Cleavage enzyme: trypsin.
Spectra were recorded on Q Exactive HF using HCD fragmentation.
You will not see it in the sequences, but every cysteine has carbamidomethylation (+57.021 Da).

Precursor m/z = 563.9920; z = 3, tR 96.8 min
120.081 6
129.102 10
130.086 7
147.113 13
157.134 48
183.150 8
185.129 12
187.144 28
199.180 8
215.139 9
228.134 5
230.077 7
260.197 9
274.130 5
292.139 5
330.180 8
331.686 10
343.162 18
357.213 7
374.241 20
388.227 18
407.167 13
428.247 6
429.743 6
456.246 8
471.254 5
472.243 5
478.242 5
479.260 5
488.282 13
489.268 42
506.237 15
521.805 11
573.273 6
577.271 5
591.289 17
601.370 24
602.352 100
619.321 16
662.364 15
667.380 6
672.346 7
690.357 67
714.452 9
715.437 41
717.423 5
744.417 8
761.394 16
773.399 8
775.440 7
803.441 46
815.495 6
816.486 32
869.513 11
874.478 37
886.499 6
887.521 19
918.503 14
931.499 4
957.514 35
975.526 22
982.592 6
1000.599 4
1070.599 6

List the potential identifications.
AIGPHDVLATLLN(deam)NLK
Match probability: 95%

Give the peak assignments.
- y1-H2O, 129.102
- y1-NH3, 130.086
- y1, 147.113
- a2, 157.134
- b2, 185.129
- int. TL-CO, 187.144
- int. TL, 215.139
- int. NL, 228.134
- int. N(deam)N, 230.077
- y2, 260.197
- int. GPH, 292.139
- int. LN(deam)N, 343.162
- y3-NH3, 357.213
- y3, 374.241
- int. GPHD, 407.167
- int. LLN(deam)N, 456.246
- y4-H2O, 471.254
- y4-NH3, 472.243
- b10-H2O 2+, 479.260
- y4, 489.268
- b6, 591.289
- y5, 602.352
- a7, 662.364
- y12-H2O 2+, 667.380
- b7-H2O, 672.346
- b7, 690.357
- y6, 715.437
- y14-H2O 2+, 744.417
- b8, 803.441
- y7, 816.486
- y8-H2O, 869.513
- b9, 874.478
- y8, 887.521
- b10-H2O, 957.514
- b10, 975.526
- y9-H2O, 982.592
- y9, 1000.599
- b11-H2O, 1070.599

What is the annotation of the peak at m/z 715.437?
The peak at m/z 715.437 belongs to y6, i.e. the last 6 residues (LLNNLK), charge 1+.

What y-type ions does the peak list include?
y1, y2, y3, y4, y5, y6, y7, y8 and y9.